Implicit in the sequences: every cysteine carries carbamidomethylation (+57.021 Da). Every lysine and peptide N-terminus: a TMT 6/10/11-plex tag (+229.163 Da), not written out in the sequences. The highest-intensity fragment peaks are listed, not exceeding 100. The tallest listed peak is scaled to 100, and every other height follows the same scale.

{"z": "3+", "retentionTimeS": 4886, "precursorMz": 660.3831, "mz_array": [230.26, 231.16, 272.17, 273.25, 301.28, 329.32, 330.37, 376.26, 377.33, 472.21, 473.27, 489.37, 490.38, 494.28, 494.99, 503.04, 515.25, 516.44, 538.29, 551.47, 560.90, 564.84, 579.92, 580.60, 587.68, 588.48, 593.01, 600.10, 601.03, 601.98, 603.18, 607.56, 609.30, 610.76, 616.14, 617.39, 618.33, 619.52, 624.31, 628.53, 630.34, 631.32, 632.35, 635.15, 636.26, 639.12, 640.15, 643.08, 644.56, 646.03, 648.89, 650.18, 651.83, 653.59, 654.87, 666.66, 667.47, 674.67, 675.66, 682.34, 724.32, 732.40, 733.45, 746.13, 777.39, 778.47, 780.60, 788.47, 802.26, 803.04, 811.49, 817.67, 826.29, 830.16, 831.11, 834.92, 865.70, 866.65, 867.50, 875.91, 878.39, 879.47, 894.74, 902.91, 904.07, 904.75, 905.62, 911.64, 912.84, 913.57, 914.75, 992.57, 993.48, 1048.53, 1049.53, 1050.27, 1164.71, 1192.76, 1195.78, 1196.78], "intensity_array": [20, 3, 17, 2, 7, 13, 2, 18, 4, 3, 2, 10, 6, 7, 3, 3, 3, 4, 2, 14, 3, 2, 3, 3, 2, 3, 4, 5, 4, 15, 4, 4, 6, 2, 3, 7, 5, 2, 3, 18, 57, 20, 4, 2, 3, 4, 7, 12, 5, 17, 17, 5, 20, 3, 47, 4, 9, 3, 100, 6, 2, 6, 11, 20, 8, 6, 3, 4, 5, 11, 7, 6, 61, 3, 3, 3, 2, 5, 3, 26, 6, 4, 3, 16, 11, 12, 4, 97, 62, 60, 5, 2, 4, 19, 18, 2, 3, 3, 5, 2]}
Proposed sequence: VWDKNTCQLK (confidence 0.99)
PTMs: only the fixed ones; Formula: C80[13C]12H150N19[15N]3O23S; Calculated mass: 1978.1279 Da; Cleavages seen: 9 of 9; Order taken from the database: none
Ions assigned:
301.28  a1
329.32  b1
376.26  y1
377.33  y1 isotope
489.37  y2
515.25  b2
551.47  b5++
601.98  b6++
617.39  y3
630.34  b3
631.32  b3 isotope
675.66  y7++
746.13  b8++
777.39  y4
826.29  y9++
878.39  y5
879.47  y5 isotope
992.57  y6

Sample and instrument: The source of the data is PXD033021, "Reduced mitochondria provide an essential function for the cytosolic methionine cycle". The sample originates from Paratrimastix pyriformis. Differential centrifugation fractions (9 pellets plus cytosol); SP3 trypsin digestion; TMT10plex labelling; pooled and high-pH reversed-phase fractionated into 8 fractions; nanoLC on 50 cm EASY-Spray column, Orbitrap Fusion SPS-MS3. Sample details: material: cells; tmt channels: differential centrifugation subcellular fractions (LOPIT). Digestion protease: trypsin. Instrument: Orbitrap Fusion (fragmentation by CID). The fragment scans are low resolution (about ±0.5 m/z).